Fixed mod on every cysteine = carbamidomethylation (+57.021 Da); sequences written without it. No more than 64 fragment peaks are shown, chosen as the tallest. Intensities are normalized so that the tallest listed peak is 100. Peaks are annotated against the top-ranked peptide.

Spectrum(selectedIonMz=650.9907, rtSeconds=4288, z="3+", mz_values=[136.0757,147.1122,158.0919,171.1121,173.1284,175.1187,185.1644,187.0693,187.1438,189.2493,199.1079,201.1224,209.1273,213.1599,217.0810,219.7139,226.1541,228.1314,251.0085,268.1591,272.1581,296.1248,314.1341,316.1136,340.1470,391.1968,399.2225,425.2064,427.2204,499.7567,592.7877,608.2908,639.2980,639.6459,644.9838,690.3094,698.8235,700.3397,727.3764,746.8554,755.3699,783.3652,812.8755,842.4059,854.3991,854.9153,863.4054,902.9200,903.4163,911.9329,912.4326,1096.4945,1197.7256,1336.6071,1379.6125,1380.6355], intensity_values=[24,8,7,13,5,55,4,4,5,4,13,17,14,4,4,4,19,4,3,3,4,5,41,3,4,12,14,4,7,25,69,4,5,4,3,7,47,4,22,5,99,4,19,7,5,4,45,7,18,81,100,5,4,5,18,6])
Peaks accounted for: [(136.0757, "Imm-Y"), (158.0919, "y1-NH3"), (171.1121, "internal-PT-CO"), (175.1187, "y1"), (187.0693, "internal-DA"), (199.1079, "internal-PT"), (209.1273, "y3^2"), (217.0810, "internal-TD"), (226.1541, "b2"), (296.1248, "internal-PTD-H2O"), (314.1341, "internal-PTD"), (425.2064, "b4-NH3"), (427.2204, "internal-PTDI"), (499.7567, "y7^2"), (592.7877, "y9^2"), (608.2908, "y15^3"), (639.2980, "internal-PTDIPD"), (644.9838, "p-H2O^3"), (690.3094, "y11-NH3^2"), (698.8235, "y11^2"), (727.3764, "y5"), (746.8554, "y12-NH3^2"), (755.3699, "y12^2"), (812.8755, "y13^2"), (842.4059, "y6"), (854.3991, "y14-H2O^2"), (863.4054, "y14^2"), (902.9200, "y15-H2O^2"), (903.4163, "y15-NH3^2"), (911.9329, "y15^2"), (912.4326, "y15^2 isotope"), (1096.4945, "y8-NH3"), (1379.6125, "y11-NH3")]
Ranked matches:
1. KPTDIPDADRDFYLER [confident, 99%]
Mods: none
Formula: C86H131N23O29
Calculated monoisotopic mass: 1949.9483 Da
Error: +1.0 ppm
Intensity explained: 86%
Bond coverage: 11 of 15
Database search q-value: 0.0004
Precursor neutral mass: 1949.950 Da
Order not shown by the fragments: P6-D7, A8-D9, F12-Y13, L14-E15

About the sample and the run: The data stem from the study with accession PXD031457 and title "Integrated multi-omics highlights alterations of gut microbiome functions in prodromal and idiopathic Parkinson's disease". The sample: organism: human gut metagenome; material: feces. The sample was digested using trypsin. MS instrument: Q Exactive HF.